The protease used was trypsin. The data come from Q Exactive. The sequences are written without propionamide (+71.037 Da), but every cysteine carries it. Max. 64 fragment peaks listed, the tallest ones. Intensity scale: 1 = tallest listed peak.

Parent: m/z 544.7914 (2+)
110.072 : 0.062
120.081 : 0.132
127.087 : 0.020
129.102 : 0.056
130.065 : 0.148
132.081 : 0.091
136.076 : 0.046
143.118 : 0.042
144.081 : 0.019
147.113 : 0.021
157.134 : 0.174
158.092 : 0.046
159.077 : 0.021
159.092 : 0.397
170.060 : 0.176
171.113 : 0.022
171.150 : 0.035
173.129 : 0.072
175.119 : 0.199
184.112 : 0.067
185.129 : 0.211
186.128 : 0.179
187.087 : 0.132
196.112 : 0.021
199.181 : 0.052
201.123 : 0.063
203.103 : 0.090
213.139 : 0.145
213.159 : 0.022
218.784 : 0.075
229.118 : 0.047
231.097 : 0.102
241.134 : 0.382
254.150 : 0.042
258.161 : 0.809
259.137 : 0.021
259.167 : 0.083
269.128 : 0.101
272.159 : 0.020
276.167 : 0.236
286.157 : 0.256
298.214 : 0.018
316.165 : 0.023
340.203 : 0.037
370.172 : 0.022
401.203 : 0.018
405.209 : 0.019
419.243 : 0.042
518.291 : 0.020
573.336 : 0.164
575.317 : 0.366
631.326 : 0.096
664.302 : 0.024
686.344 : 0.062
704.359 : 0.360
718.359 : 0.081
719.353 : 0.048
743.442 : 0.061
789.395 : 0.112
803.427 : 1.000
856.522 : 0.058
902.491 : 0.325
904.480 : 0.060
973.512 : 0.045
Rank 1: WVVEGIETR, confident
Chemical formula: C49H77N13O15 | Precursor mass error: +1.9 ppm | Intensity explained: 56% | Bonds covered: 8 of 8 | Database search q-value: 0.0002 | Residues whose order the peaks leave open: none
Peaks accounted for: 143.118 int. GI-CO, 158.092 y1-NH3+, 159.092 imm(W), 171.113 int. GI, 175.119 y1+, 201.123 int. VE-CO, 203.103 int. ET-CO, 229.118 int. VE, 231.097 int. ET, 258.161 a2+, 259.137 y2-NH3+, 276.167 y2+, 286.157 b2+, 401.203 int. GIET, 405.209 y3+, 518.291 y4+, 575.317 y5+, 686.344 y6-H2O+, 704.359 y6+, 803.427 y7+, 902.491 y8+